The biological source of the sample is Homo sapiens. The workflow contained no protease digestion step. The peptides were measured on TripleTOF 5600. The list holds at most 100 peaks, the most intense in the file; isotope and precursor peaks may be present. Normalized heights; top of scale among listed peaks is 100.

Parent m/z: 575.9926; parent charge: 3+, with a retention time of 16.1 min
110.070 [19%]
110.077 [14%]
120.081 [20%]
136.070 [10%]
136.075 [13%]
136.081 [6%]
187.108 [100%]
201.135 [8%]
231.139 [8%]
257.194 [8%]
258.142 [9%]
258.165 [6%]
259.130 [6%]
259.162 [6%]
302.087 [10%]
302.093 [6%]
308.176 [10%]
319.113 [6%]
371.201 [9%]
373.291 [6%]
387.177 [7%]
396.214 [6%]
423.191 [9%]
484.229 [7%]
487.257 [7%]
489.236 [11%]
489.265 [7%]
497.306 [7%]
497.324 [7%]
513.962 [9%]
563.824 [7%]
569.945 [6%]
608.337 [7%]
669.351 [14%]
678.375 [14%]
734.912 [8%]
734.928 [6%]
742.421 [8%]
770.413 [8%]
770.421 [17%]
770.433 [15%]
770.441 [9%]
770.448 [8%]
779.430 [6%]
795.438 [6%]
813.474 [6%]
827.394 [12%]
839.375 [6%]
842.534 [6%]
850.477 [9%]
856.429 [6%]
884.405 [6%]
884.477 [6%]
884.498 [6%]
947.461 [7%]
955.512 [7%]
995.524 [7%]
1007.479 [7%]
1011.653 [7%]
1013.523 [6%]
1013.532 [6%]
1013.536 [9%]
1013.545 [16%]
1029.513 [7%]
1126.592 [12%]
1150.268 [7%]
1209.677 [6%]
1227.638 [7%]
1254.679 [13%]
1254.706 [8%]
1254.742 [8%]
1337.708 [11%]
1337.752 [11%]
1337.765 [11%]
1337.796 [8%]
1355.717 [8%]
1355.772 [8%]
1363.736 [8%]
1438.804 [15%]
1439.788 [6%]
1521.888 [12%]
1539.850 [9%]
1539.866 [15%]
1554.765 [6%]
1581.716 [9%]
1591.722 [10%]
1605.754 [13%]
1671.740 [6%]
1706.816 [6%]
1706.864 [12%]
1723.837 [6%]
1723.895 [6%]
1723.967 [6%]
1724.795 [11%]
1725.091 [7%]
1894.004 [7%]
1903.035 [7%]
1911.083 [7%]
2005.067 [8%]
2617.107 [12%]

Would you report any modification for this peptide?
No, none.

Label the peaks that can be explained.
y2: 187.108
imm(H): 110.070
b9: 1013.545
b14²⁺: 770.433
b12-H2O²⁺: 669.351
b12²⁺: 678.375
b11: 1254.679
imm(Y): 136.075
b12-H2O: 1337.708
b14: 1539.850
y3: 258.142
b12: 1355.717
b6: 742.421
b13²⁺: 734.912
b10²⁺: 563.824
b9-H2O: 995.524
b3-H2O: 396.214
b7: 813.474
b7-H2O: 795.438
b8: 884.498

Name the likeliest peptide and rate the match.
IYHKVTAAELQTLAPA
Match probability: 0.99
Also possible: n/a

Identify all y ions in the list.
y2 and y3.

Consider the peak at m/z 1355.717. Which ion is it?
The ion b12 accounts for m/z 1355.717: the first 12 residues (IYHKVTAAELQT), charge 1+.

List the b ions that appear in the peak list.
b6, b7, b8, b9, b10, b11, b12, b13 and b14.